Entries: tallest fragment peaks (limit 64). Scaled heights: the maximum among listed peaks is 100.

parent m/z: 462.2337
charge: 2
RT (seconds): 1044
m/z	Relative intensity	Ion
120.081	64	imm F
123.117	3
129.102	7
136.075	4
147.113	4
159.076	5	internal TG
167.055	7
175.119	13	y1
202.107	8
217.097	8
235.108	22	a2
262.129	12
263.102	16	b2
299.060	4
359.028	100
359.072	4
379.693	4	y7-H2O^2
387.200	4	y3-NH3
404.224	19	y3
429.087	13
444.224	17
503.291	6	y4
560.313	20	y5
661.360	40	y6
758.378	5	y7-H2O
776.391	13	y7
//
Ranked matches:
1. FDTGVTQR (0.99)
Mods: none
Calculated monoisotopic mass: 922.4508 Da
Protein: Multicopper oxidase abr1 (abr1, Q4WZB4)
Neutral mass: 922.453 Da
Termini: one end was not made by the enzyme
Order not shown by the fragments: T6-Q7

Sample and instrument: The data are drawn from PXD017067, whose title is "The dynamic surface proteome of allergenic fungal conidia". The sample: material: resting conidia. Digestion was done with trypsin. For these measurements the instrument was Q Exactive.